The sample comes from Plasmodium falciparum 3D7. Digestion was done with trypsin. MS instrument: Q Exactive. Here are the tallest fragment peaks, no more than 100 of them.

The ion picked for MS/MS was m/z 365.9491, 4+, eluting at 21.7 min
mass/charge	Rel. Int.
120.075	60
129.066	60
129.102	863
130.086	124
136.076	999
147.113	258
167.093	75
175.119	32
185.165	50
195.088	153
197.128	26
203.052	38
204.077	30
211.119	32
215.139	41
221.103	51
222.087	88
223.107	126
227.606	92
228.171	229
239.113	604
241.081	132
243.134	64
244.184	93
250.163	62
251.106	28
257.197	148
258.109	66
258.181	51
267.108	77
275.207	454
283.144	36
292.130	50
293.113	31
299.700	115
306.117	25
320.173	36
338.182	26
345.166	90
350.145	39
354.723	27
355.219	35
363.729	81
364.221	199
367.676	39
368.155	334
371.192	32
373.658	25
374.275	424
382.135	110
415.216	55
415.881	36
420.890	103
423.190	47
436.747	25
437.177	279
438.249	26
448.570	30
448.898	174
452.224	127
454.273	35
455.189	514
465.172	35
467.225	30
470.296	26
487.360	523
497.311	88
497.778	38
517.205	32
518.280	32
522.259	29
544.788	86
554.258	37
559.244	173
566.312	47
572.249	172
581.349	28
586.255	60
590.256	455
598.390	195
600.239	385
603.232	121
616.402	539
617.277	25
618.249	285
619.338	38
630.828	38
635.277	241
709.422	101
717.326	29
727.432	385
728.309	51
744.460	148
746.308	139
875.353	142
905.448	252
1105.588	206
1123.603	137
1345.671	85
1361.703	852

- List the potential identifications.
  VTHESYQELVKK (99%)

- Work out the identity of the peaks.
  147.113 (y1); 275.207 (y2); 374.275 (y3); 487.360 (y4); 244.184 (y4++); 616.402 (y5); 744.460 (y6); 497.778 (y8++); 1123.603 (y9); 630.828 (y10++); 420.890 (y10+++); 1361.703 (y11); 338.182 (b3); 467.225 (b4); 554.258 (b5); 717.326 (b6); 423.190 (b7++); 129.102 (y1-H2O); 130.086 (y1-NH3); 257.197 (y2-H2O); 258.181 (y2-NH3); 598.390 (y5-H2O); 299.700 (y5-H2O++); 727.432 (y6-NH3); 363.729 (y6-H2O++); 364.221 (y6-NH3++); 1105.588 (y9-H2O); 320.173 (b3-H2O); 211.119 (internal TH-CO); 215.139 (internal EL-CO); 221.103 (internal TH-H2O); 228.171 (internal VK); 239.113 (internal TH); 243.134 (internal EL); 258.109 (internal QE); 267.108 (internal HE); 292.130 (internal YQ); 350.145 (internal THE-H2O); 368.155 (internal THE); 371.192 (internal QEL); 455.189 (internal THES); 470.296 (internal ELVK); 517.205 (internal HESY); 136.076 (imm Y)

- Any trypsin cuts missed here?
  1; cleavage was missed after K11.

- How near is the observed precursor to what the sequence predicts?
  Computed m/z 365.9490, giving +0.1 ppm error.

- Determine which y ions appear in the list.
  y1, y2, y3, y4, y5, y6, y8, y9, y10 and y11.

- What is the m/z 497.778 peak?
  m/z 497.778, ion y8++, the last 8 residues (SYQELVKK), charge 2+.